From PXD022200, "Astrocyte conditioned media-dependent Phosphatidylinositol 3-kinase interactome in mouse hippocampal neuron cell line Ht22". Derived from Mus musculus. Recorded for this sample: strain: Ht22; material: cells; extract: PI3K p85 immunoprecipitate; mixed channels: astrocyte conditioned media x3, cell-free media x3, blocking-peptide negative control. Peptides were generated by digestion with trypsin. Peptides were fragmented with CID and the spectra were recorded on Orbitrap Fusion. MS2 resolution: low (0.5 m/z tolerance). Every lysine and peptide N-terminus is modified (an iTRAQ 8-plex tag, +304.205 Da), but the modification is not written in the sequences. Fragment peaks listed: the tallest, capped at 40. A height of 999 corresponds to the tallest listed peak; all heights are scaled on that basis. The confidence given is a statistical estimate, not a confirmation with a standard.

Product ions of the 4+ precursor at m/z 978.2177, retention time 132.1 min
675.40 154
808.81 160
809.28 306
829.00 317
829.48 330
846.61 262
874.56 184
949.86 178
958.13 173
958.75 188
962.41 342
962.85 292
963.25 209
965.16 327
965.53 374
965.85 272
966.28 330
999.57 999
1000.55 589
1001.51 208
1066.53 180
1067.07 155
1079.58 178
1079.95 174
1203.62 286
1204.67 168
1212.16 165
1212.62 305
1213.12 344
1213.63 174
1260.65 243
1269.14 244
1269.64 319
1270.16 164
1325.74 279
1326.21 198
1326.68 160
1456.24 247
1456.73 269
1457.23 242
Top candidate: ADNNFN(deam)KEQQN(deam)AFYEILNM(ox)PNLNEEQR (confidence 5%) or ADN(deam)NFNKEQQN(deam)AFYEILNM(ox)PNLNEEQR (confidence 5%) or ADN(deam)NFN(deam)KEQQNAFYEILNM(ox)PNLNEEQR (confidence 5%) or ADNN(deam)FNKEQQN(deam)AFYEILNM(ox)PNLNEEQR (confidence 5%)
Localization is not certain.
Neutral mass: 3908.842 Da
Peak assignments (best match): y8 at 999.57, y8 M+1 at 1000.55, b15++ at 1212.62, b15-H2O++ at 1203.62, b17++ at 1325.74, b19++ or y21-H2O++ at 1456.24, b16++ at 1269.14, y10 at 1260.65, b13++ at 1066.53, y13++ at 808.81, y5 at 675.40